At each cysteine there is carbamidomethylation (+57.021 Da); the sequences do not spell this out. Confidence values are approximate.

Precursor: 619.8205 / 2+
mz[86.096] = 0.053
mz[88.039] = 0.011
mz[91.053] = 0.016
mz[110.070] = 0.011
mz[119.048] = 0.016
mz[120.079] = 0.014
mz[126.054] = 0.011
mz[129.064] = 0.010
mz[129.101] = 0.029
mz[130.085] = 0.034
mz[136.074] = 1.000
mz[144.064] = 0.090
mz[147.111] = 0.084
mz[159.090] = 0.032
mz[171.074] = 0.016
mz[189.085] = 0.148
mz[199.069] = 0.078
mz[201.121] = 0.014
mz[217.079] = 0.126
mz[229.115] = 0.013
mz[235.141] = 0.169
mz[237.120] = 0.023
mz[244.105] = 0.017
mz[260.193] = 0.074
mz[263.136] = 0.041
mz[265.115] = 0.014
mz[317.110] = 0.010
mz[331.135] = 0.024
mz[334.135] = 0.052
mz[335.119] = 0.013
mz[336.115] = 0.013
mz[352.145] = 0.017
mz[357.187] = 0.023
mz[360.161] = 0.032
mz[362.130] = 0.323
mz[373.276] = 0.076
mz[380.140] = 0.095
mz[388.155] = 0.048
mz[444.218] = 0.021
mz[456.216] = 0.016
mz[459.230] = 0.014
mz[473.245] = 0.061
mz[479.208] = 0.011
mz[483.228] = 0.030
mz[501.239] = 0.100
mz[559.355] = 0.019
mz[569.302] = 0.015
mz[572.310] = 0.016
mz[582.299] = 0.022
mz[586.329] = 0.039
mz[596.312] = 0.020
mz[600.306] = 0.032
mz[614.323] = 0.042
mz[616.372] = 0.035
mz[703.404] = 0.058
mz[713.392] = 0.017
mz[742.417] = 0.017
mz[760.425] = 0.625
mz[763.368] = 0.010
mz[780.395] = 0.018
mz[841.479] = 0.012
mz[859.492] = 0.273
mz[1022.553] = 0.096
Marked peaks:
y1: 147.111
y2: 260.193
y3: 373.276
y4: 559.355
y5: 616.372
y6: 703.404
y7: 760.425
y8: 859.492
y9: 1022.553
b2: 217.079
b3: 380.140
b4: 479.208
y1-18: 129.101
y1-17: 130.085
y7-18: 742.417
y8-18: 841.479
b2-18: 199.069
b3-18: 362.130
a1: 88.039
a2: 189.085
a3: 352.145
internal YV-28: 235.141
internal TY-28: 237.120
internal GW: 244.105
internal YV: 263.136
internal TY: 265.115
internal SGW: 331.135
internal GWL: 357.187
internal GSGW: 388.155
internal SGWL: 444.218
imm. L/I: 86.096
imm. Y: 136.074
imm. W: 159.090
Best match: DTYVGSGWLIK
Confidence: secure, 99%
Lower-ranked matches: nothing close
Formula: C58H87N13O17
Calculated monoisotopic mass: 1237.6343 Da
Bonds covered: 9 of 10
Residues the ladder does not order: D1-T2

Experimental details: Taxonomy: Homo sapiens. Sample conditions: strain: HCA2-hTert; material: primary fibroblasts; genotype: wild type; treatment: heavy SILAC labeling (13C6 Arg, 13C6 Lys); time: 4 days of labeling; medium: SILAC MEM with 15% dialyzed FBS; setting: confluent quiescent culture; fraction: 5. Acquired with HCD fragmentation.